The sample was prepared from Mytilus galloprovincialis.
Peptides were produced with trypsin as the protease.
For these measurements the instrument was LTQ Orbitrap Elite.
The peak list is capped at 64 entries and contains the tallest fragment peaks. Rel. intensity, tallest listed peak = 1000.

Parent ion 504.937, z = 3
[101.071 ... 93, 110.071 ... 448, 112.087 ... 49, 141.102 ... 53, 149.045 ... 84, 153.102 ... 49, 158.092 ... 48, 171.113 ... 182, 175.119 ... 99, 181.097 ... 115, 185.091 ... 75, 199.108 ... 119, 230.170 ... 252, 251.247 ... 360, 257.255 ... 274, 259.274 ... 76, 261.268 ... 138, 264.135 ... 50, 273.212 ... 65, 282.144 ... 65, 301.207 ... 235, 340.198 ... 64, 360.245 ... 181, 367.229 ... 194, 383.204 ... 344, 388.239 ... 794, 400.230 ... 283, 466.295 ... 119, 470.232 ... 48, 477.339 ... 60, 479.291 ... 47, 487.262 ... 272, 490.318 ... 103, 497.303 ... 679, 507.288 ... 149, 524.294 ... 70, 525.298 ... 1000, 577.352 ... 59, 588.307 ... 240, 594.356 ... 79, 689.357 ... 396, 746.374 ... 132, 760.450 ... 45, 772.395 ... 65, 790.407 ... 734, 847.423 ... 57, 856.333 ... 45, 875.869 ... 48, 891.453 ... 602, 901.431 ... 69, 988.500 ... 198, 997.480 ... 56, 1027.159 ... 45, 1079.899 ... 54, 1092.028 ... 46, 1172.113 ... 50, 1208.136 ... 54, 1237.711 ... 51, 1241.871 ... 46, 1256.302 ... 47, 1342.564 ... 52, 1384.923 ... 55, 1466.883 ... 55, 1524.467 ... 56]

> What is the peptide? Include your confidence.
(+229.16)-ASHPTTTTSPAGR [99%]

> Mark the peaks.
mz,ion
110.071,H immonium
112.087,R-NH3 immonium
158.092,y1-NH3
171.113,internal PT-CO
175.119,y1
181.097,internal PT-H2O
185.091,internal SP
199.108,internal PT
230.170,tag ion
273.212,a1
301.207,b1
360.245,a2
383.204,y4-NH3
388.239,b2
400.230,y4
470.232,y5-NH3
487.262,y5
497.303,a3
507.288,b3-H2O
525.298,b3
588.307,y6
689.357,y7
772.395,y8-H2O
790.407,y8
891.453,y9
988.500,y10

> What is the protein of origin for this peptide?
Cilia- and flagella-associated protein 46 (MGAL_10B045638, A0A8B6CHP5), residues 291 to 303.